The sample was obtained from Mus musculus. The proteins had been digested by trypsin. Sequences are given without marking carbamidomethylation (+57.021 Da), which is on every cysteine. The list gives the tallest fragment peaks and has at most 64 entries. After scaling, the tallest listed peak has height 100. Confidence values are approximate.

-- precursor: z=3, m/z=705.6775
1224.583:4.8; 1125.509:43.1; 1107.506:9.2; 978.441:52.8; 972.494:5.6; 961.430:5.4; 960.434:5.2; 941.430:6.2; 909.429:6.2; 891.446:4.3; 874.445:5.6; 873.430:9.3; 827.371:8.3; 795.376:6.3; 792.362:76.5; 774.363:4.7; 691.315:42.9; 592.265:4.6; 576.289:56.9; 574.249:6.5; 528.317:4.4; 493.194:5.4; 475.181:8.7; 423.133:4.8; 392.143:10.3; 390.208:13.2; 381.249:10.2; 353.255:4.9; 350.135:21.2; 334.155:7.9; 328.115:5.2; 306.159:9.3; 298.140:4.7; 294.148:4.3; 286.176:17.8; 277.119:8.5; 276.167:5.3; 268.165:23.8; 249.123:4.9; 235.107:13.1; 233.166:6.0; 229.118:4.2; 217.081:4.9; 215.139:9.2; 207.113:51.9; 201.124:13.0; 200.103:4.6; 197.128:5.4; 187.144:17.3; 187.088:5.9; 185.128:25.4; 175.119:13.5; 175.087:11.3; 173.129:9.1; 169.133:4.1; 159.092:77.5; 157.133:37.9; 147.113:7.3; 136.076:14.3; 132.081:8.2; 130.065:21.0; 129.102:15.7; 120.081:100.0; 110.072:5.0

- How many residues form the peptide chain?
  Its length is 17 residues.

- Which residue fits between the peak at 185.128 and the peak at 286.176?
  gap=101.048; residue=threonine (T); residue mass=101.048

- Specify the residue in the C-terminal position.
  R = arginine.

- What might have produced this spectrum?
  ALTIFEDTVFWTDWNTR (99%)

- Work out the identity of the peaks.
  - 120.081: immonium F
- 157.133: a2
- 159.092: immonium W
- 173.129: TV-CO internal
- 175.119: y1
- 185.128: b2
- 187.144: LT-CO internal
- 197.128: LT-H2O internal
- 201.124: TV internal
- 215.139: LT internal
- 217.081: DT internal
- 249.123: FE-CO internal
- 268.165: b3-H2O
- 276.167: y2
- 277.119: FE internal
- 286.176: b3
- 306.159: FW-CO internal
- 334.155: FW internal
- 381.249: b4-H2O
- 390.208: y3
- 392.143: FED internal
- 493.194: FEDT internal
- 528.317: b5-H2O
- 576.289: y4
- 691.315: y5
- 792.362: y6
- 873.430: b8-H2O
- 891.446: b8
- 960.434: y7-H2O
- 961.430: y7-H2O isotope
- 972.494: b9-H2O
- 978.441: y7
- 1107.506: y8-H2O
- 1125.509: y8
- 1224.583: y9

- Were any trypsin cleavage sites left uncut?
  It has none.

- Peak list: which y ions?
  y1, y2, y3, y4, y5, y6, y7, y8 and y9.

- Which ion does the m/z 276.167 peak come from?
  m/z 276.167 = y2; the last 2 residues (TR), charge 1+.

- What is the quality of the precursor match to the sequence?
  The m/z should be 705.6776 in theory, so the error is -0.1 ppm.